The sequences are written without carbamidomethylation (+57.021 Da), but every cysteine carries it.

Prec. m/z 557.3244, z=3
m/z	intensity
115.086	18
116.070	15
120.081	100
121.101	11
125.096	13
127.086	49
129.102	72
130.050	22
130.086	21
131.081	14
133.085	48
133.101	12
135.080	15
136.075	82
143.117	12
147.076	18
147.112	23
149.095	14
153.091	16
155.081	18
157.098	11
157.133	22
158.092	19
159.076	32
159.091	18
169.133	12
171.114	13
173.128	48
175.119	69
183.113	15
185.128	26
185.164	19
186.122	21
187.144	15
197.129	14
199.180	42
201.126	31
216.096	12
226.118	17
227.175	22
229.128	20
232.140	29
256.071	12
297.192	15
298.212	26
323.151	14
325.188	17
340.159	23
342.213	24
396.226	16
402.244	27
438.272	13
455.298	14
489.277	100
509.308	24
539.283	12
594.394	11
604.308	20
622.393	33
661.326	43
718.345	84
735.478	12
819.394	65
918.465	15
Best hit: LLGK(carb)IALVTGGDSGIGR 0.85
PTMs: carbamylation on K4
Monoisotopic mass: 1668.9523 Da
Mass error: -0.5 ppm
Explained intensity: 38%
Peak annotations: 158.09 is y1-NH3; 175.12 is y1; 199.18 is a2; 216.10 is int TGG; 227.18 is b2; 232.14 is y2; 298.21 is int IAL; 342.21 is int LGK(carb); 402.24 is y4; 438.27 is b4-NH3; 455.30 is b4; 489.28 is y5; 604.31 is y6; 622.39 is b6-NH3; 661.33 is y7; 718.35 is y8; 735.48 is b7-NH3; 819.39 is y9; 918.47 is y10

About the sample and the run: The digestion used trypsin. Fragmentation type: HCD.